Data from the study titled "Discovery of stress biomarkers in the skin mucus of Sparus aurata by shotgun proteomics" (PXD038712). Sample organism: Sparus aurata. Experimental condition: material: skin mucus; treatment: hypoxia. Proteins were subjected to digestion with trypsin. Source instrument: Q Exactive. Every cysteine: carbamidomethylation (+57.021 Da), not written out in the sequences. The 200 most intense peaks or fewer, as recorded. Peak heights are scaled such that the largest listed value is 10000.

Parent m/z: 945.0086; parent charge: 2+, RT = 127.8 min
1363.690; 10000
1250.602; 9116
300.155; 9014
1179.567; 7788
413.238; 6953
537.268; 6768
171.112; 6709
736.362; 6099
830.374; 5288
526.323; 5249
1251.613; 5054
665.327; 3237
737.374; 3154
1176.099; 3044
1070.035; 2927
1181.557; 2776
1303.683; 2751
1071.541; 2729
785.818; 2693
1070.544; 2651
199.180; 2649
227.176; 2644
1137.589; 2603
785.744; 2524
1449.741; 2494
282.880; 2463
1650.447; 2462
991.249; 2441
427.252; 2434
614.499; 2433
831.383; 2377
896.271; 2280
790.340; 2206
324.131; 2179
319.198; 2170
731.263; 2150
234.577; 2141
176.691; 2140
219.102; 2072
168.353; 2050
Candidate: AVELLLASNEIAQSMTAK
Certainty: 99%
Formula: C81H141N21O28S
Error: +2.7 ppm
Backbone bonds with an ion: 10 of 17
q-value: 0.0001
Neutral mass: 1888.003 Da
Residues whose order the peaks leave open: A1-V2, S8-I11, S14-M15, T16-K18
Matched peaks: b2 (171.11) | internal LL-CO (199.18) | internal LL (227.18) | b3 (300.16) | y3 (319.20) | b4 (413.24) | b5 (526.32) | y5 (537.27) | y6 (665.33) | y7 (736.36) | y11 (1179.57) | y12 (1250.60) | y12 isotope (1251.61) | y13 (1363.69)